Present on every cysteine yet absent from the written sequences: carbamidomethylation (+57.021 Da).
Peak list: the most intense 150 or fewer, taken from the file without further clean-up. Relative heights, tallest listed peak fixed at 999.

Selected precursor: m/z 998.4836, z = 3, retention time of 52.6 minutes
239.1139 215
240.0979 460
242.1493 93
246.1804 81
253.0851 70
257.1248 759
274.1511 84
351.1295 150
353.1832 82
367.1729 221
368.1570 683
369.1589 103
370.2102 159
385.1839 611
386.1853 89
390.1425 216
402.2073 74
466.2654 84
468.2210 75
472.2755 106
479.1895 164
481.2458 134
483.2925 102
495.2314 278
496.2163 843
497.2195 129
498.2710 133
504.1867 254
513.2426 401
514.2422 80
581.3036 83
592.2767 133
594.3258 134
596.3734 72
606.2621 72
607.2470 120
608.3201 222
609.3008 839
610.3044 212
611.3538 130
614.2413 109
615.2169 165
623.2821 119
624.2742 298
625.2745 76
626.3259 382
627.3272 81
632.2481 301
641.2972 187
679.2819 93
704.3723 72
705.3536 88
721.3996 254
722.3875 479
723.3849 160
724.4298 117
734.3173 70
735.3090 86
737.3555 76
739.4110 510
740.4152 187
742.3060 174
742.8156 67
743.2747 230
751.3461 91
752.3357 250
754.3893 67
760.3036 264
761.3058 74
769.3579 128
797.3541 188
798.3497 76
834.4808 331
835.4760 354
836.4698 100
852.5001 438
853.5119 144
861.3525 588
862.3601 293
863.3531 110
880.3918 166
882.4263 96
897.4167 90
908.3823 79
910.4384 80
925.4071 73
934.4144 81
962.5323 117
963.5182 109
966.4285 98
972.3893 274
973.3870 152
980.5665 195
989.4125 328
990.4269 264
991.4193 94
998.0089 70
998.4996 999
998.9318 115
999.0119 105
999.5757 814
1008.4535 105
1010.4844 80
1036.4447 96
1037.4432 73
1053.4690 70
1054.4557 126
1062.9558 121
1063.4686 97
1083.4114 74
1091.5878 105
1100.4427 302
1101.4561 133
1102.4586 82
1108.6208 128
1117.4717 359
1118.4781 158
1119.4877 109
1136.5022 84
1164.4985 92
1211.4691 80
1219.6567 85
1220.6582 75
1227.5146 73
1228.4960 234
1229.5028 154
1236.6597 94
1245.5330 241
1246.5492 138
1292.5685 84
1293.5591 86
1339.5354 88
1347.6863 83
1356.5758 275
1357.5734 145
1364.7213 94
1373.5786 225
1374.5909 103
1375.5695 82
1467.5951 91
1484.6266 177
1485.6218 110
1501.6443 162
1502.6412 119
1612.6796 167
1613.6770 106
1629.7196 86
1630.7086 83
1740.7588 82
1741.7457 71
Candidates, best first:
* QQQQLLIQQQQQQQQQQTQQNHM[Oxidation]S, probability 99%
PTMs: oxidation on M23; Mass error: +4.0 ppm; Intensity explained: 67%; Source protein: Protein lin-7 homolog A (LIN7A, O14910)
Peak annotations: b2-H2O = 239.1139; b2-NH3 = 240.0979; internal QL = 242.1493; y2 = 253.0851; b2 = 257.1248; b3-H2O = 367.1729; b3-NH3 = 368.1570; b3-NH3 13C = 369.1589; internal QQL = 370.2102; b3 = 385.1839; b3 13C = 386.1853; y3 = 390.1425; internal QQLL = 483.2925; b4-H2O = 495.2314; b4-NH3 = 496.2163; b4-NH3 13C = 497.2195; internal QQQL = 498.2710; y4 = 504.1867; b4 = 513.2426; b4 13C = 514.2422; b5-H2O = 608.3201; b5-NH3 = 609.3008; b5-NH3 13C = 610.3044; y5-H2O = 614.2413; y5-NH3 = 615.2169; b5 = 626.3259; b5 13C = 627.3272; y5 = 632.2481; b6-H2O = 721.3996; b6-NH3 = 722.3875; b6-NH3 13C = 723.3849; b6 = 739.4110; b6 13C = 740.4152; y6-H2O = 742.3060; y6-NH3 = 743.2747; y6 = 760.3036; y6 13C = 761.3058; y7-CH4SO = 797.3541; b7-H2O = 834.4808; b7-NH3 = 835.4760; b7 = 852.5001; y7 = 861.3525; y7 13C = 862.3601; y15-H2O++ = 934.4144; b8-H2O = 962.5323; b8-NH3 = 963.5182; y8-NH3 = 972.3893; y8-NH3 13C = 973.3870; b8 = 980.5665; y8 = 989.4125; y9-CH4SO = 1053.4690; y17-NH3++ = 1062.9558; b9-NH3 = 1091.5878; y9-NH3 = 1100.4427; b9 = 1108.6208; y9 = 1117.4717; y9 13C = 1118.4781; y9 13C2 = 1119.4877; b10-NH3 = 1219.6567; b10-NH3 13C = 1220.6582; y10-H2O = 1227.5146; y10-NH3 = 1228.4960; y10-NH3 13C = 1229.5028; b10 = 1236.6597; y10 = 1245.5330; b11-NH3 = 1347.6863; y11-NH3 = 1356.5758; y11-NH3 13C = 1357.5734; b11 = 1364.7213; y11 = 1373.5786; y11 13C = 1374.5909; y12-NH3 = 1484.6266; y12-NH3 13C = 1485.6218; y12 = 1501.6443; y12 13C = 1502.6412; y13-NH3 = 1612.6796; y13-NH3 13C = 1613.6770; y13 = 1629.7196; y14-NH3 = 1740.7588

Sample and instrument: Species: Homo sapiens. Sample conditions: material: anti-Flag immunoprecipitate from whole-cell lysate; extract: Flag affinity pull-down, SDS-PAGE gel bands. Proteins were proteolysed with trypsin. Instrument and fragmentation method: Q Exactive HF, HCD.